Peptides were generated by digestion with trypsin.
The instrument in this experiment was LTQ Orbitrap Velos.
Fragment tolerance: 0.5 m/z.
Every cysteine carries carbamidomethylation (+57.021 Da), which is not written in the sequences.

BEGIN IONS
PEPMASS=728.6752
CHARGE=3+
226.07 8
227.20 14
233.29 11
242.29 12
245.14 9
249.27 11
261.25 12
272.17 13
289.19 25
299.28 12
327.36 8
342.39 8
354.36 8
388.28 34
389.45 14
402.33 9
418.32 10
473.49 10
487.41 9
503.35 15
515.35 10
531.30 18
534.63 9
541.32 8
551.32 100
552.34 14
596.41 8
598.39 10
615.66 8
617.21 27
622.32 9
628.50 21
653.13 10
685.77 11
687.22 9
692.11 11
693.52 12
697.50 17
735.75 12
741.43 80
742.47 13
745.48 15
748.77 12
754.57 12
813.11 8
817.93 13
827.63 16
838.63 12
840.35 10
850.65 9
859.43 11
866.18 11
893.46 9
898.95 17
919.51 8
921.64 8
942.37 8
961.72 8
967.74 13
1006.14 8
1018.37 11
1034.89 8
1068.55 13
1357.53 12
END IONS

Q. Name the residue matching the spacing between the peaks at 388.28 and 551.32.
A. Difference 163.04, in line with tyrosine (Y) (residue mass 163.06).

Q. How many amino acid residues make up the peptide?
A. It contains 18 residues.

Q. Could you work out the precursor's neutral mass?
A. Neutral mass = 3 × (m/z − 1.00728) = 2183.004 Da.

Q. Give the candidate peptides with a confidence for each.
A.
1) IISGCPLPEDCDLYYVNR (confidence 0.99)

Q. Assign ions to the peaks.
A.
* 289.19 = y2
* 388.28 = y3
* 551.32 = y4
* 942.37 = y7
* 827.63 = y13^2
* 227.20 = b2
* 531.30 = b5
* 741.43 = b7
* 838.63 = b8
* 1357.53 = b12
* 272.17 = y2-NH3
* 503.35 = a5
* 552.34 = y4 iso1
* 742.47 = b7 iso1

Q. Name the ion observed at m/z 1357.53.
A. m/z 1357.53 corresponds to b12, i.e. the first 12 residues (IISGCPLPEDCD), charge 1+.

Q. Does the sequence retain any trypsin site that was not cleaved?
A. None.

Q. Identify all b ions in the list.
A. b2, b5, b7, b8 and b12.